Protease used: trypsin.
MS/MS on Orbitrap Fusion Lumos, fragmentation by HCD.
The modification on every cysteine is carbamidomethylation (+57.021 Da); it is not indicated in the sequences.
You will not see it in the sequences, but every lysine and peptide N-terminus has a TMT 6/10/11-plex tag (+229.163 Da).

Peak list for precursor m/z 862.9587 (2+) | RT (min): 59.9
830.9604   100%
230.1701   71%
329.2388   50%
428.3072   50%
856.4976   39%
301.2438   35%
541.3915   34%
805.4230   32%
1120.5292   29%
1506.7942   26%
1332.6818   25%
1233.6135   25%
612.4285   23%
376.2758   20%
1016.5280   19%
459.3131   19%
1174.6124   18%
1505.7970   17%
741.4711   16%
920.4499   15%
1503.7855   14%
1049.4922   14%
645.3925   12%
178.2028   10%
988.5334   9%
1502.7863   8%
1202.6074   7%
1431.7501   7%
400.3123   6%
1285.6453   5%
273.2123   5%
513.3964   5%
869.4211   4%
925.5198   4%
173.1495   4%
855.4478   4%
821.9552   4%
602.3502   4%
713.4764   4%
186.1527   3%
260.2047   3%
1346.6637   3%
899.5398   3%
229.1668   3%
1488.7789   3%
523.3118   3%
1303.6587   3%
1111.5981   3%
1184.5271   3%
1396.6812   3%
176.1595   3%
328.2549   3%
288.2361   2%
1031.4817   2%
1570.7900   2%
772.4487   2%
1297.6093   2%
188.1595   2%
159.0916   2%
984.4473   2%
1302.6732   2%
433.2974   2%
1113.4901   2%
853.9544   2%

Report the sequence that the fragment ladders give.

Precursor m/z 862.9587 at 2+ works out to 1723.903 Da neutral mass.

The y series is read from the C-terminus and starts from water plus a proton (19.018):
y1 376.2758: +357.2580 = K(+229.16)
y2 523.3118: +147.0360 = M(+15.99)
y4 869.4211: +346.1093 = possibly C(+57.02) + W
y5 984.4473: +115.0262 = D
y6 1113.4901: +129.0428 = E
y7 1184.5271: +71.0370 = A
y8 1297.6093: +113.0822 = L/I
y9 1396.6812: +99.0719 = V
MH+ exceeds the last y ion by 328.23, corresponding to V with the terminal +229.16

b series (read from the N-terminus; start 1.007, a proton):
b1 329.2388: +328.2315 = V with the terminal +229.16
b2 428.3072: +99.0684 = V
b3 541.3915: +113.0843 = L/I
b4 612.4285: +71.0370 = A
b5 741.4711: +129.0426 = E
b6 856.4976: +115.0265 = D
b7 1016.5280: +160.0304 = C(+57.02)
b8 1202.6074: +186.0794 = W
Last b ion to MH+ minus water: 504.29 = possibly K(+229.16) + M(+15.99)

With a calculated mass of 1723.904 Da, VVLAEDCWM(+15.99)K is the matched peptide. The ladders do not distinguish L from I.

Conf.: near certain
Annotation:
prec-CH4SO^2	830.96
tag ion	230.17
b1	329.24
b2	428.31
b6	856.50
a1	301.24
b3	541.39
y4-CH4SO	805.42
y7-CH4SO	1120.53
y9-CH4SO	1332.68
y8-CH4SO	1233.61
b4	612.43
y1	376.28
b7	1016.53
y2-CH4SO	459.31
a8	1174.61
b5	741.47
y5-CH4SO	920.45
y6-CH4SO	1049.49
y3-CH4SO	645.39
a7	988.53
b8	1202.61
a2	400.31
b9-CH4SO	1285.65
a3	513.40
y4	869.42
a5	713.48
y2	523.31
y7	1184.53
y9	1396.68
y8	1297.61
imm W	159.09
y5	984.45
y6	1113.49
prec-H2O^2	853.95